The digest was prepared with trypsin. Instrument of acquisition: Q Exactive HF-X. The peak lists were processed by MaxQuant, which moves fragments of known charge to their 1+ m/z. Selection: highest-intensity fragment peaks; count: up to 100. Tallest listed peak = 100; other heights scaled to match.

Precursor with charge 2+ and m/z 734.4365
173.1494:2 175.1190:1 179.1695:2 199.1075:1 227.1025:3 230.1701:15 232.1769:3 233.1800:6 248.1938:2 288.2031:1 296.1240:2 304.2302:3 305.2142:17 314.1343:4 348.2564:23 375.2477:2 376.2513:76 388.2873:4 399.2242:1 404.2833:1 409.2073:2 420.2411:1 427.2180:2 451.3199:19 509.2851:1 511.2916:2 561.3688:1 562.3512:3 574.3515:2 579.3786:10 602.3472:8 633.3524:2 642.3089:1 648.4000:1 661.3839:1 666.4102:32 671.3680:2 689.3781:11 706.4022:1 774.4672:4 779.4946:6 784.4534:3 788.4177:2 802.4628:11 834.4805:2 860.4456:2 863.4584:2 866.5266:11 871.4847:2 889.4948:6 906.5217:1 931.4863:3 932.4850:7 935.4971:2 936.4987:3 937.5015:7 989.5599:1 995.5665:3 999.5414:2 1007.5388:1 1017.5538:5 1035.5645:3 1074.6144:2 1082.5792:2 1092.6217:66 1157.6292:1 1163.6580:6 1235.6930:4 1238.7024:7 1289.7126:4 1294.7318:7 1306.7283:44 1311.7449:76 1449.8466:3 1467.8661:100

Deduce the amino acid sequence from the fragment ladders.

The precursor appears at m/z 734.4365 with charge 2+; its neutral mass is 1466.858 Da.

Reading the y ions from the C-terminus, with water plus a proton (19.018) as the start:
y1 451.3199: +432.3021 = K(+304.21)
y2 579.3786: +128.0587 = Q
y3 666.4102: +87.0316 = S
y4 779.4946: +113.0844 = L/I
y5 866.5266: +87.0320 = S
y6 995.5665: +129.0399 = E
y7 1092.6217: +97.0552 = P
From the final y ion to the whole peptide (MH+): 375.24 = A with the terminal +304.21

b ladder, starting at 1.007 for a proton, read from the N-terminus:
b1 376.2513: +375.2440 = A with the terminal +304.21
b3 602.3472: +226.0959 = a gap that fits E + P (order open)
b4 689.3781: +87.0309 = S
b5 802.4628: +113.0847 = L/I
b6 889.4948: +87.0320 = S
b7 1017.5538: +128.0590 = Q
From: last b ion; to: whole peptide (MH+ - H2O); difference: 432.30 = K(+304.21)

So the match is (+304.21)-APESISQK(+304.21), and its mass works out to 1466.859 Da. The ladders do not distinguish L from I.

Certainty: secure
Peaks accounted for: prec at 1467.87; b1 at 376.25; y7 at 1092.62; y3 at 666.41; a1 at 348.26; y1 at 451.32; intact tag at 305.21; y5 at 866.53; b4 at 689.38; b5 at 802.46; y2 at 579.38; b3 at 602.35; b6 at 889.49; y4 at 779.49; b7 at 1017.55; int PES at 314.13; a5 at 774.47; b5-H2O at 784.45; int PE at 227.10; y6 at 995.57; y2-NH3 at 562.35; y7-H2O at 1074.61; b4-H2O at 671.37; int PESI at 427.22; int PES-H2O at 296.12; b7-H2O at 999.54; b6-H2O at 871.48; a3 at 574.35; int PE-CO at 199.11; y3-H2O at 648.40; int PESISQ at 642.31; a4 at 661.38; y2-H2O at 561.37; a7 at 989.56